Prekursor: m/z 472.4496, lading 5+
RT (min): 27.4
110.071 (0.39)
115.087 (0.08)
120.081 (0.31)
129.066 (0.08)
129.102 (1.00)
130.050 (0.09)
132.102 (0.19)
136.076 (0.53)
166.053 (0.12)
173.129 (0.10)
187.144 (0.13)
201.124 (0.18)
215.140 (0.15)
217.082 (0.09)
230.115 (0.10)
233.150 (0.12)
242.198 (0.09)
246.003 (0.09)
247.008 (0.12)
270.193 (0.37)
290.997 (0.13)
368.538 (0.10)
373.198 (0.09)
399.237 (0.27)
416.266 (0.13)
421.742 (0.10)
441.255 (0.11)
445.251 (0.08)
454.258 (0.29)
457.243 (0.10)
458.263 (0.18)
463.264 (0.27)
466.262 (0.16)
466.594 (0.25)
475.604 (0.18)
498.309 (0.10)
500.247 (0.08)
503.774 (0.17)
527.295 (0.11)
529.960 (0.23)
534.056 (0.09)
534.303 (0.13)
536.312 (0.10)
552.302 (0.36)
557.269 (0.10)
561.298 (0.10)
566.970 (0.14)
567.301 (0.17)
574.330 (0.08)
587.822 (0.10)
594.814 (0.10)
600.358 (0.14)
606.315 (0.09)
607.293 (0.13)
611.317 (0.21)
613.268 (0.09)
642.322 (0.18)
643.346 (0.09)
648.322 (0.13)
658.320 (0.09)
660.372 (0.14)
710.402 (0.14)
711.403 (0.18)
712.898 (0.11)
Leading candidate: RLEQDEYALRSHSLAKKAQD
Confidence: 90%
Mods: none | Elemental formula: C100H164N32O34 | Monoisotopic mass: 2357.2088 Da | Precursor mass error: +1.2 ppm | Bonds covered: 7 of 19 | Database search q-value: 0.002 | Protein's organism: Homo sapiens | Observed mass: 2357.212 Da | Residues whose order the peaks leave open: R1-L2, A8-L14, A15-D20
Labelled peaks: 136.076 is Imm-Y | 110.071 is Imm-H | 270.193 is b2+ | 399.237 is b3+ | 529.960 is y14+++ | 611.317 is y16+++ | 642.322 is b5+ | 475.604 is y13+++ | 660.372 is y6+ | 527.295 is b4+ | 712.898 is y13++ | 421.742 is y8-H2O++ | 242.198 is a2+ | 643.346 is y6-NH3+

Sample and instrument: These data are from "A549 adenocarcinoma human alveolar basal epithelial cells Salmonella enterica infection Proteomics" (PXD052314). Species in the dataset: Escherichia coli and Homo sapiens. The sample: strain: A549; material: cells. No protease step here; the peptides were measured undigested. Mass spectrometer Orbitrap Exploris 480, fragmentation HCD.